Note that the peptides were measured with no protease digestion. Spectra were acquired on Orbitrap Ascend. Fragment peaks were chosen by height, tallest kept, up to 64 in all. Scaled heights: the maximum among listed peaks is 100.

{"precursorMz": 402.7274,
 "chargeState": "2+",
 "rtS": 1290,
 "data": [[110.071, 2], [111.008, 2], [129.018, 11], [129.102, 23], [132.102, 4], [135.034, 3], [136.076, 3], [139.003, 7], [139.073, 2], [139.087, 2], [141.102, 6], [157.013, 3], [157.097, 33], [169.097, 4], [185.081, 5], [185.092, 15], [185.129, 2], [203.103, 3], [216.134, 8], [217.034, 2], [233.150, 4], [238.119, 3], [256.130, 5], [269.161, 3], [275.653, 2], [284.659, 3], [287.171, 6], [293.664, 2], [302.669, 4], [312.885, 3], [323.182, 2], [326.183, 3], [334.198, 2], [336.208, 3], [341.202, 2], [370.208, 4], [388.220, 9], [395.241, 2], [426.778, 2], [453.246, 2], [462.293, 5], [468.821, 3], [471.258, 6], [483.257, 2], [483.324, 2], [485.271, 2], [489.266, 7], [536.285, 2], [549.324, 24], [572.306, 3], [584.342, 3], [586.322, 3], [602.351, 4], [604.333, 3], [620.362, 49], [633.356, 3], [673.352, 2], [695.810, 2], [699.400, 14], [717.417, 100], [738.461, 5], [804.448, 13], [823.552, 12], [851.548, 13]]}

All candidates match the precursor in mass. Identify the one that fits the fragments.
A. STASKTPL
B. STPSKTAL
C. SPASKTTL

Answer: C
Per candidate, the matched b and y ions number 3 for A, 3 for B and 12 for C.

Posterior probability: 99%
Labelled peaks: y1 = 132.102 | y2 = 233.150 | y3 = 334.198 | y4 = 462.293 | y5 = 549.324 | y6 = 620.362 | y7 = 717.417 | b2 = 185.092 | b3 = 256.130 | b5 = 471.258 | b6 = 572.306 | b7 = 673.352 | y6-H2O = 602.351 | y7-H2O = 699.400 | b3-H2O = 238.119 | b5-H2O = 453.246 | a2 = 157.097 | precursor = 804.448 | internal-PA-CO = 141.102 | internal-PA = 169.097 | internal-TT = 203.103 | internal-SK = 216.134 | internal-ASK-H2O = 269.161 | internal-ASK = 287.171 | internal-ASKT = 388.220 | internal-PASKT = 485.271 | internal-PASKTT = 586.322